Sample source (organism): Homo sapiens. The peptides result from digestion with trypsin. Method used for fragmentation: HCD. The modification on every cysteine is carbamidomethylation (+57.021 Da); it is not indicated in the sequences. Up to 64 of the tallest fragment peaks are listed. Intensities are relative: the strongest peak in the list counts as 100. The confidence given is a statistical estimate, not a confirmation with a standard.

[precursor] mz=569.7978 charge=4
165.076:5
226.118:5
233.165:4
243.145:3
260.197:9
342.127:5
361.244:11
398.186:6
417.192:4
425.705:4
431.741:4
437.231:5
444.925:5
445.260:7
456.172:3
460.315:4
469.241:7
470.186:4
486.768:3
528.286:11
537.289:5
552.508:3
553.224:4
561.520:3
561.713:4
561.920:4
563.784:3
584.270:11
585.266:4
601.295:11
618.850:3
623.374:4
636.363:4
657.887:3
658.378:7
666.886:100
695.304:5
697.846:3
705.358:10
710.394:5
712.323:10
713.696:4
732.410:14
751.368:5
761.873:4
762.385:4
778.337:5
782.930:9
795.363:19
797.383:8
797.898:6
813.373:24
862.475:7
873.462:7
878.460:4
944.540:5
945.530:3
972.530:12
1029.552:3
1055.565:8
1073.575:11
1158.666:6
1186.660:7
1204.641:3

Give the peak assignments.
b2-NH3+ = 226.12; b2+ = 243.15; y2+ = 260.20; internal PED = 342.13; y3+ = 361.24; b7-H2O++ = 398.19; y11+++ = 444.93; y11+++ isotope = 445.26; internal NPED = 456.17; y4+ = 460.32; b4+ = 469.24; internal PEDQ = 470.19; b5+ = 584.27; b10++ = 585.27; y5+ = 623.37; y11-H2O++ = 657.89; y11-NH3++ = 658.38; y11++ = 666.89; b6-NH3+ = 695.30; internal PQNRTI = 710.39; b6+ = 712.32; y12++ = 732.41; y13++ = 782.93; b7-H2O+ = 795.36; b7+ = 813.37

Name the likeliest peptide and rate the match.
KNPEDQTMPQNRTIYVTLK
Confidence in the match: confident, 99%
Competing matches: n/a

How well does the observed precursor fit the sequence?
The expected m/z is 569.7980, making the error -0.4 ppm.